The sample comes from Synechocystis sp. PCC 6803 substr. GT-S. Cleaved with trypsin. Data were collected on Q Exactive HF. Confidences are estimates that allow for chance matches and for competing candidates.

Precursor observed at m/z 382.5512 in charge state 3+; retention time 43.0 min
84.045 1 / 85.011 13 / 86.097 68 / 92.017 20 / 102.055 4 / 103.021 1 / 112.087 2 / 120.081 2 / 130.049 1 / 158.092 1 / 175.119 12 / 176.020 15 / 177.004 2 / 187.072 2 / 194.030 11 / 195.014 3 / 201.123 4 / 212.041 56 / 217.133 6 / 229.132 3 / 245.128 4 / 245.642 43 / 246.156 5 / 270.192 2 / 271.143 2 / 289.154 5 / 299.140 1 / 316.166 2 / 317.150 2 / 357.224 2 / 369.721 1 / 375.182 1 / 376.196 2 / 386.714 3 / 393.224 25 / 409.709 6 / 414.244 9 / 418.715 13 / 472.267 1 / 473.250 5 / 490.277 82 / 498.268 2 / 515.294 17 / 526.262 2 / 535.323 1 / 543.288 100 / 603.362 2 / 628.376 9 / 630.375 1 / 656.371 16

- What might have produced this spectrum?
  RISGELPFAR (confident, 99%)

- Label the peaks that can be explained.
  175.119,y1
246.156,y2
393.224,y3
490.277,y4
245.642,y4(2+)
603.362,y5
270.192,b2
357.224,b3
414.244,b4
543.288,b5
656.371,b6
158.092,y1-NH3
229.132,y2-NH3
376.196,y3-NH3
472.267,y4-H2O
473.250,y4-NH3
526.262,b5-NH3
515.294,a5
628.376,a6
187.072,int GE
201.123,int IS
217.133,int PF-CO
245.128,int PF
316.166,int PFA
84.045,E-H2O immonium
86.097,L/I immonium
102.055,E immonium
112.087,R-NH3 immonium
120.081,F immonium

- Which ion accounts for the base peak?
  What appears at m/z 543.288 is b5, namely the first 5 residues (RISGE), charge 1+.

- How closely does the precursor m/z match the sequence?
  From the calculated m/z, 382.5524, an error of -3.1 ppm follows.

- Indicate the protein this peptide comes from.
  Photosystem I-associated linker protein CpcL (cpcL, P74625), residues 169 to 178.

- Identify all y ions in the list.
  y1, y2, y3, y4 and y5.